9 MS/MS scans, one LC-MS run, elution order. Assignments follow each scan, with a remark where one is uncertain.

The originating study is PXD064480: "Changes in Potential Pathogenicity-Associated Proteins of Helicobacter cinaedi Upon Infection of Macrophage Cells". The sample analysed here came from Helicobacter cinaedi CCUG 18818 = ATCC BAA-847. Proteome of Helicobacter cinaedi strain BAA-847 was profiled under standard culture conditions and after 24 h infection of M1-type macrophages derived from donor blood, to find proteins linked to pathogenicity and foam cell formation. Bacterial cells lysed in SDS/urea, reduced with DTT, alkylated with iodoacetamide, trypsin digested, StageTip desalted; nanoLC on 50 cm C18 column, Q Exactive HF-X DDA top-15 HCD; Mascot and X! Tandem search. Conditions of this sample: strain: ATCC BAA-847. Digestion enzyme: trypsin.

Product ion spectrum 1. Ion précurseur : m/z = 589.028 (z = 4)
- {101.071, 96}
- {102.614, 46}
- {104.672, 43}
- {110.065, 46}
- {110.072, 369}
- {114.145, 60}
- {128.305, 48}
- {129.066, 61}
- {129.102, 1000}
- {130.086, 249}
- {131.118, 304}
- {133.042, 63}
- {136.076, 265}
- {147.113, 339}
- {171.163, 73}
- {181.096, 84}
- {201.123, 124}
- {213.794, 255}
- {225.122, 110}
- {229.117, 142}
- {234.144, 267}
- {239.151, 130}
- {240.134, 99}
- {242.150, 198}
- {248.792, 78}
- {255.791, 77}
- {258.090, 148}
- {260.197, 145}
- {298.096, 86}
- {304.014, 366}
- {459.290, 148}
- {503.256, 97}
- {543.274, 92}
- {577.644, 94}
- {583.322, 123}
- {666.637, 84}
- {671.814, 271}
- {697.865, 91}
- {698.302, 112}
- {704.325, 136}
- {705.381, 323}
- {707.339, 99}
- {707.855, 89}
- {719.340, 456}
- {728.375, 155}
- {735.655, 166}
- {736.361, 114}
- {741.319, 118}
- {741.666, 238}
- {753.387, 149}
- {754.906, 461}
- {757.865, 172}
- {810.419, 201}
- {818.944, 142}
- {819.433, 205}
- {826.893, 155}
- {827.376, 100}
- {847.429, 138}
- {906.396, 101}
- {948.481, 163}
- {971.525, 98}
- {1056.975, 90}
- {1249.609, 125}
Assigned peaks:
mz,ion
147.113,y1
234.144,y2
719.340,y6
847.429,y7
948.481,y8
543.274,y9++
671.814,y11++
707.339,y12++
757.865,y13++
906.396,y15++
704.325,y18+++
242.150,b2
129.102,y1-H2O
130.086,y1-NH3
225.122,b2-NH3
101.071,immonium Q
110.072,immonium H
133.042,immonium C(cam)
Candidates, best first:
- IQN(+0.98)LAC(+57.02)HTAPC(+57.02)HTKPC(+57.02)EVSK at M+1	high, 90%
Theoretical neutral mass: 2351.0821 Da; Source protein: site-specific DNA-methyltransferase (adenine-specific) (HCBAA847_2191, A0AAI8MQA0); Taxon: Helicobacter cinaedi

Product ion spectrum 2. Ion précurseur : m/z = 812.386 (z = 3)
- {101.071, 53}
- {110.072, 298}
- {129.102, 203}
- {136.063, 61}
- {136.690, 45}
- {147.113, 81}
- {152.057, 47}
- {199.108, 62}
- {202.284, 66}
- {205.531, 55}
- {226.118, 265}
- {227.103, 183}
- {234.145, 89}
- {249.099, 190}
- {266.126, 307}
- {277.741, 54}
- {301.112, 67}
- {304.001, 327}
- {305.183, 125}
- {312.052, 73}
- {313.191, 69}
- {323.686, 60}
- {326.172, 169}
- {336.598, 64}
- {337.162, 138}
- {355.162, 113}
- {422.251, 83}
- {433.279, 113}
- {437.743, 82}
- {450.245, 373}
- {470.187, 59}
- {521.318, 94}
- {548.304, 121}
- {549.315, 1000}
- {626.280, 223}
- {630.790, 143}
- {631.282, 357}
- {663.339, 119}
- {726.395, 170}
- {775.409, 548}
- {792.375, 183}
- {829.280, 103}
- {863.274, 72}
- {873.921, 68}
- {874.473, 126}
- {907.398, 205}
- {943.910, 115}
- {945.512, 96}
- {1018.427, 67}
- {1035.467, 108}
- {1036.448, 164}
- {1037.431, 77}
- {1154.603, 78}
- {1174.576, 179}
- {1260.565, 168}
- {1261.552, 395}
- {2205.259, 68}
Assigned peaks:
mz,ion
147.113,y1
234.145,y2
305.183,y3
433.279,y4
548.304,y5
663.339,y6
792.375,y7
1035.467,y9
1260.565,y11
630.790,y11++
266.126,b2
337.162,b3
450.245,b4
549.315,b5
323.686,b6++
775.409,b7
874.473,b8
437.743,b8++
945.512,b9
1174.576,b11
129.102,y1-H2O
1018.427,y9-NH3
249.099,b2-NH3
422.251,a4
521.318,a5
199.108,int PE-CO
226.118,int PQ
227.103,int PE
301.112,int AND
326.172,int VPE
355.162,int PQE
470.187,int DPQE
626.280,int PEVAND
101.071,immonium Q
110.072,immonium H
Candidates, best first:
- HQAIVPEVANDPQENEN(+0.98)DKASK at M+1	high, 90%
Theoretical neutral mass: 2433.1408 Da; Source protein: HrgA protein (hrgA, A0AAI8MQ74); Taxon: Helicobacter cinaedi

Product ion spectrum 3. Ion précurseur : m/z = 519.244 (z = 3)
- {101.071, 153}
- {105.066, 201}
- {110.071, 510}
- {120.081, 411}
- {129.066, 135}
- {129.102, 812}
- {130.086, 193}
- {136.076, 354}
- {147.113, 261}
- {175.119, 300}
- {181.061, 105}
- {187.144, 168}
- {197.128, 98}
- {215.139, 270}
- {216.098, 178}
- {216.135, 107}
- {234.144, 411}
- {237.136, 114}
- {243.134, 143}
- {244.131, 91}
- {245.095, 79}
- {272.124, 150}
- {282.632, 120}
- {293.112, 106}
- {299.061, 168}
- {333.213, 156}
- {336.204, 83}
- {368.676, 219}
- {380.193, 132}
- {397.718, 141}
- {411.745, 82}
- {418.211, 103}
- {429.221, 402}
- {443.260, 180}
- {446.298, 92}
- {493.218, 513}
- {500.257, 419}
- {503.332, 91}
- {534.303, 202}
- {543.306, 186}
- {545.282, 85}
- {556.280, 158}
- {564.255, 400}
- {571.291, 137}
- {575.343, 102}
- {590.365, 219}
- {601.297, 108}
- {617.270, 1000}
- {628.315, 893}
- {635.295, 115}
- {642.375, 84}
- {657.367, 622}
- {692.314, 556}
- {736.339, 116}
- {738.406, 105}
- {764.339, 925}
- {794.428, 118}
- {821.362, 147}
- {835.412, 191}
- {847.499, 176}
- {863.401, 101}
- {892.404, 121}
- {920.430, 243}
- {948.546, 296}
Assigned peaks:
mz,ion
175.119,y1
493.218,y4
564.255,y5
282.632,y5++
635.295,y6
692.314,y7
617.270,b5
764.339,b6
863.401,b7
920.430,b8
429.221,y4-CH4SO
500.257,y5-CH4SO
571.291,y6-CH4SO
628.315,y7-CH4SO
736.339,a6
835.412,a7
120.081,immonium F
Candidates, best first:
- VMRDDFVGAAGM(+15.99)NR at M+1	very high, 99%
Theoretical neutral mass: 1553.7079 Da; Source protein: Fumarate reductase iron-sulfur subunit (frdB, A0AAI8MPD6); Taxon: Helicobacter cinaedi

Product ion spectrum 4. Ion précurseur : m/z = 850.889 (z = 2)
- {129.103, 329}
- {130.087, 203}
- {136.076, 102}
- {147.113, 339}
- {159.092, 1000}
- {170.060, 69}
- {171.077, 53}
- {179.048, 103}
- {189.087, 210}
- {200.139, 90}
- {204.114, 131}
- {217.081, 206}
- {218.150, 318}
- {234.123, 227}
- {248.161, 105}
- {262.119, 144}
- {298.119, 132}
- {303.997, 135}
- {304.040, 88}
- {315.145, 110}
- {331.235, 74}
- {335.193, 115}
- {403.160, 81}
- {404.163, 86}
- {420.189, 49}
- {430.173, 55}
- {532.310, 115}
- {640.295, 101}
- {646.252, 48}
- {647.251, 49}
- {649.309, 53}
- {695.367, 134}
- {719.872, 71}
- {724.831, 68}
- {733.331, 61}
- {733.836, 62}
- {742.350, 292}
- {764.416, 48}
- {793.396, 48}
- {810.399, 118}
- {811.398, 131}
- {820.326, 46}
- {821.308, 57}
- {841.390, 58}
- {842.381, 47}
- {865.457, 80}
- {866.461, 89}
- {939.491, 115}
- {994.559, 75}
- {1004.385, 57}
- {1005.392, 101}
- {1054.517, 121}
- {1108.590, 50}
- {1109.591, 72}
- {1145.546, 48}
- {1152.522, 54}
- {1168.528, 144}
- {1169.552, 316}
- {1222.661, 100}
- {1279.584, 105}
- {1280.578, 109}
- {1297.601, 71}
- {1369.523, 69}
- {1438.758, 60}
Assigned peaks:
mz,ion
147.113,y1
218.150,y2
331.235,y3
532.310,y5
695.367,y6
810.399,y7
1168.528,y10
217.081,b2
403.160,b3
646.252,b5
1004.385,b8
129.103,y1-H2O
130.087,y1-NH3
200.139,y2-H2O
1279.584,y11-NH3
640.295,y11-NH3++
733.331,y12-NH3++
189.087,a2
315.145,int WQ
430.173,int WQD
136.076,immonium Y
159.092,immonium W
647.251,b5 isotope
733.836,y12-NH3++ isotope
811.398,y7 isotope
1005.392,b8 isotope
1280.578,y11-NH3 isotope
Candidates, best first:
- SEWQDDKDYSNLAK at M+2	very high, 98%
Theoretical neutral mass: 1697.7533 Da

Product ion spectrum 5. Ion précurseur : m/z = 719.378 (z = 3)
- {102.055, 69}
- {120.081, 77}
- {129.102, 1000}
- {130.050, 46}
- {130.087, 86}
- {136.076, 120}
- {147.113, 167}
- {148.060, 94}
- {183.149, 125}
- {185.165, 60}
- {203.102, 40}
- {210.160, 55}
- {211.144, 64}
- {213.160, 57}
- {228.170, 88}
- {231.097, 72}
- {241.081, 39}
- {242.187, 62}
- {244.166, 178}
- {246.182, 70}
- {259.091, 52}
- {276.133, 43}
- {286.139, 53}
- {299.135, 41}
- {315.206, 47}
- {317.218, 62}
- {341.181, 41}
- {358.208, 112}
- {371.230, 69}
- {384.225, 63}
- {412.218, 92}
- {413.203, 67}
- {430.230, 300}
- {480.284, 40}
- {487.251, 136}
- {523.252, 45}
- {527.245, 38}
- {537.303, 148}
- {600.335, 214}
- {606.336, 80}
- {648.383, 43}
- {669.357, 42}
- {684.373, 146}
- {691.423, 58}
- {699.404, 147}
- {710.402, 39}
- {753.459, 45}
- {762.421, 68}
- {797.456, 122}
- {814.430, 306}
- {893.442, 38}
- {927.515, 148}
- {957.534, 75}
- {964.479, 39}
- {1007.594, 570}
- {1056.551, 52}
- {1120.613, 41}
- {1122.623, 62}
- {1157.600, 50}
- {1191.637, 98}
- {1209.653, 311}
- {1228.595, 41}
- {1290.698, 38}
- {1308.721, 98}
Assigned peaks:
mz,ion
147.113,y1
244.166,y2
358.208,y3
487.251,y4
600.335,y5
699.404,y6
814.430,y7
927.515,y8
1056.551,y9
1157.600,y10
242.187,b2
371.230,b3
669.357,b6
1228.595,b11
129.102,y1-H2O
130.087,y1-NH3
341.181,y3-NH3
537.303,b5-H2O
299.135,int PSN
412.218,int PSNL
527.245,int PSNLN(+0.98)
102.055,immonium E
Candidates, best first:
- IKEPSNLN(+0.98)TTELDVIENPK at M+1	high, 85%
- something else	very low, 15%
Theoretical neutral mass: 2154.1056 Da; Source protein: Lipoprotein (HCBAA847_2157, A0AAI8QI34); Taxon: Helicobacter cinaedi

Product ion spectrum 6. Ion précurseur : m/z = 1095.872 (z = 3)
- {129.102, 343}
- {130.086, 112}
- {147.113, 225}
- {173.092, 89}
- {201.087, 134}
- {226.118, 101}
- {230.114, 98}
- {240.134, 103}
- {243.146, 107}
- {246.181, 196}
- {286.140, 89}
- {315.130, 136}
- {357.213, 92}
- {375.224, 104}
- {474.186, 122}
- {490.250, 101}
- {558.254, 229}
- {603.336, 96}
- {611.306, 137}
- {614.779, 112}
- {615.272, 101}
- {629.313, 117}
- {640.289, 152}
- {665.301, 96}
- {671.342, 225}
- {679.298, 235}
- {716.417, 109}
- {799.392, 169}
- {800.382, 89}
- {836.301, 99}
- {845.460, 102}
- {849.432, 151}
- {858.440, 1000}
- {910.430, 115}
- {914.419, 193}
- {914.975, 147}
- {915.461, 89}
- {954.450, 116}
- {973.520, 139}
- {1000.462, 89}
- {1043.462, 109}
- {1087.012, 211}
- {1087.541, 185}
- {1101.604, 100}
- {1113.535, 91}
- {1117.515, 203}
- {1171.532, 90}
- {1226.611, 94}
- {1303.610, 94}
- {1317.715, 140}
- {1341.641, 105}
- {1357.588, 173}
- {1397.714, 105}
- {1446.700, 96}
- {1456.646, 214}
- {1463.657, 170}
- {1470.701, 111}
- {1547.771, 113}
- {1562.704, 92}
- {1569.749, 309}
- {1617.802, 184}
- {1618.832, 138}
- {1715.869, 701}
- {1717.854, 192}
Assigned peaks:
mz,ion
147.113,y1
246.181,y2
375.224,y3
490.250,y4
603.336,y5
716.417,y6
845.460,y7
973.520,y8
1101.604,y9
1547.771,y13
1618.832,y14
1715.869,y15
858.440,y15++
914.975,y16++
201.087,b2
315.130,b3
558.254,b5
671.342,b6
799.392,b7
914.419,b8
1043.462,b9
1171.532,b10
614.779,b11++
1357.588,b12
679.298,b12++
1456.646,b13
1569.749,b14
1341.641,b24++
129.102,y1-H2O
130.086,y1-NH3
357.213,y3-H2O
849.432,y15-H2O++
1446.700,b26-H2O++
173.092,a2
243.146,int NK
286.140,int GEV
Candidates, best first:
- AENKDLQDEQGEVIPATESEKQELLDEVK at M+1	very high, 99%
Theoretical neutral mass: 3283.5943 Da; Source protein: Small ribosomal subunit protein uS2 (rpsB, A0AAI8QG63); Taxon: Helicobacter cinaedi

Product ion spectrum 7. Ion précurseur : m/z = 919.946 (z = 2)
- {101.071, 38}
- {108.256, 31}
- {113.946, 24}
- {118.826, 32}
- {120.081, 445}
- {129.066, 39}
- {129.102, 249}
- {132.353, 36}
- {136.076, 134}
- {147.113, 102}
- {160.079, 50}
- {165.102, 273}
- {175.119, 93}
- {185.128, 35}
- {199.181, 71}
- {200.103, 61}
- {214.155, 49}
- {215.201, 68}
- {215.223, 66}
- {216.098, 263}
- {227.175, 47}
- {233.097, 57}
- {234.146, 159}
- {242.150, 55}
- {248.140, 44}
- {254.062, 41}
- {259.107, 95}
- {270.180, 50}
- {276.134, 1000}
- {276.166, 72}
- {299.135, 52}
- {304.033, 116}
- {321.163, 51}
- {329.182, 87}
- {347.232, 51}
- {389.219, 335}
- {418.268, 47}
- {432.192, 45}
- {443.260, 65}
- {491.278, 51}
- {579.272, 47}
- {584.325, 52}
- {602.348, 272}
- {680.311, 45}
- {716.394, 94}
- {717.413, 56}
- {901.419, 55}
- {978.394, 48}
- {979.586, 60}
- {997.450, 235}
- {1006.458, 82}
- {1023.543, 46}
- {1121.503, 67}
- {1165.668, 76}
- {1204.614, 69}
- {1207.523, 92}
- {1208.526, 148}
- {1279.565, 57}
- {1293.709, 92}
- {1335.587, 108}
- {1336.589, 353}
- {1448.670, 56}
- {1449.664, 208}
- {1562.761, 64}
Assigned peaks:
mz,ion
147.113,y1
234.146,y2
347.232,y3
418.268,y4
602.348,y6
716.394,y7
1207.523,y11
1335.587,y13
1448.670,y14
276.134,b2
389.219,b3
1121.503,b10
129.102,y1-H2O
259.107,b2-NH3
248.140,a2
129.066,int GA
185.128,int AI
199.181,int LL-CO
214.155,int QL-CO
216.098,int GAS
227.175,int LL
242.150,int QL
299.135,int NPS
329.182,int LGAS
101.071,immonium Q
120.081,immonium F
1208.526,y11 isotope
1336.589,y13 isotope
1449.664,y14 isotope
Candidates, best first:
- FQLLGASDC(+57.02)ENPSAISK at M+2	high, 90%
- FQLLGASDC(+57.02)EN(+0.98)PSAISK at M+1	very low, 5%
The extra dalton could be deamidation or an isotope peak.
Theoretical neutral mass: 1835.8724 Da

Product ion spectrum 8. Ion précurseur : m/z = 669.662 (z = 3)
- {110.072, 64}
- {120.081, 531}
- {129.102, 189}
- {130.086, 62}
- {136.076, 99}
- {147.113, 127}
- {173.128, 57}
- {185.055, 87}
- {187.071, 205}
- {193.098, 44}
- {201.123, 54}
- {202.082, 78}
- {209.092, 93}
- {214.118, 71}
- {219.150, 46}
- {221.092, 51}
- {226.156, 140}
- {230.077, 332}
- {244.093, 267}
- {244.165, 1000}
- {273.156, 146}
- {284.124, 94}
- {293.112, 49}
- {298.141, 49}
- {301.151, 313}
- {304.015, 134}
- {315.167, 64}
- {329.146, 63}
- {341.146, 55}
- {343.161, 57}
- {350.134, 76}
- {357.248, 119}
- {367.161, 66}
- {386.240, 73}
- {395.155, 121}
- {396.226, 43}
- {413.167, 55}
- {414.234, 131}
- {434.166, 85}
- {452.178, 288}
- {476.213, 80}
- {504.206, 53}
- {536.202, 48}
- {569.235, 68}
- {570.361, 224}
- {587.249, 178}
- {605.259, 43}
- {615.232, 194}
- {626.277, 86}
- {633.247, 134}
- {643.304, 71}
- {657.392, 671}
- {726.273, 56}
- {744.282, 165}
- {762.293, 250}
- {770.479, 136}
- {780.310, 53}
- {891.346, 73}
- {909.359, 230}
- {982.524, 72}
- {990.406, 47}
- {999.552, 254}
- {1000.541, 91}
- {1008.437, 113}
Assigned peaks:
mz,ion
147.113,y1
244.165,y2
357.248,y3
570.361,y6
657.392,y7
770.479,y8
999.552,y10
284.124,b3
413.167,b4
633.247,b6
762.293,b7
909.359,b8
1008.437,b9
129.102,y1-H2O
130.086,y1-NH3
226.156,y2-H2O
982.524,y10-NH3
209.092,b2-H2O
395.155,b4-H2O
452.178,b5-H2O
744.282,b7-H2O
891.346,b8-H2O
605.259,a6
173.128,int IS-CO
187.071,int GE
193.098,int GY-CO
201.123,int IS
202.082,int SGG
214.118,int VN
221.092,int GY
230.077,int NN(+0.98)
244.093,int GEG
293.112,int YE
301.151,int SGGV
315.167,int ISGG
329.146,int VNN(+0.98)
341.146,int PGEG
343.161,int NN(+0.98)I
350.134,int EGY
476.213,int FVNN(+0.98)
504.206,int PGEGY
120.081,immonium F
136.076,immonium Y
Candidates, best first:
- EPGEGYEFVNN(+0.98)ISGGVIPK	low, 50%
- EPGEGYEFVN(+0.98)NISGGVIPK	low, 40%
Source protein: Elongation factor G (fusA, A0AAI8MNR2); Taxon: Helicobacter cinaedi

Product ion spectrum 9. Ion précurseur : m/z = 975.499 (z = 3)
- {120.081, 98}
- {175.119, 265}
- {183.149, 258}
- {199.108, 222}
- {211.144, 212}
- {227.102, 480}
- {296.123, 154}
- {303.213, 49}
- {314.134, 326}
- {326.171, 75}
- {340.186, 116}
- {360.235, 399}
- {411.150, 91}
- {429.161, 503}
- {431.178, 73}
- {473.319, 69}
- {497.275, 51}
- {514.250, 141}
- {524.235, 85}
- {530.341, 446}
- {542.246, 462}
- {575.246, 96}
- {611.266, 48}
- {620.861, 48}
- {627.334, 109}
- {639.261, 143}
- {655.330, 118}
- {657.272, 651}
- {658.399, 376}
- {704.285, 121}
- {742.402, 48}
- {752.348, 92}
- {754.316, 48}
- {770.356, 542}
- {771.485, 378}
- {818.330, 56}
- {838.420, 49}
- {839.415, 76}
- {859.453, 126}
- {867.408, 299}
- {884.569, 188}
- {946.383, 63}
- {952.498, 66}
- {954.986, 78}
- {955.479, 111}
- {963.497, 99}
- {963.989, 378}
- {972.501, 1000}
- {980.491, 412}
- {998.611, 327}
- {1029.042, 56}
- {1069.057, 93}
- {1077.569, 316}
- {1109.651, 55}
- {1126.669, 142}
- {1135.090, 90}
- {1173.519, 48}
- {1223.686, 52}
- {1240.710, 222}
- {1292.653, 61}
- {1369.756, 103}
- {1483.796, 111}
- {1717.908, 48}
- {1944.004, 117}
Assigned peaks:
mz,ion
175.119,y1
303.213,y2
360.235,y3
473.319,y4
530.341,y5
658.399,y6
771.485,y7
884.569,y8
998.611,y9
1126.669,y10
1240.710,y11
620.861,y11++
1369.756,y12
1483.796,y13
742.402,y13++
1717.908,y15
859.453,y15++
1944.004,y17
972.501,y17++
1029.042,y18++
1077.569,y19++
1135.090,y20++
1292.653,y23++
211.144,b2
340.186,b3
542.246,b5
655.330,b6
770.356,b7
867.408,b8
980.491,b9
1109.651,y10-NH3
1223.686,y11-NH3
963.497,y17-H2O++
963.989,y17-NH3++
1069.057,y19-NH3++
524.235,b5-H2O
752.348,b7-H2O
183.149,a2
514.250,a5
627.334,a6
839.415,a8
952.498,a9
199.108,int PE-CO
227.102,int PE
296.123,int PES-H2O
314.134,int PES
326.171,int IDP
429.161,int PESD
431.178,int SDID
575.246,int PESFN
657.272,int PESDID
704.285,int PESFNE
120.081,immonium F
Candidates, best first:
- IPESDIDPIPESFNENQNLLQGIGKR at M+1	very high, 99%
Theoretical neutral mass: 2922.4723 Da; Source protein: CheW-like protein (cheW, A0AAI8MQ25); Taxon: Helicobacter cinaedi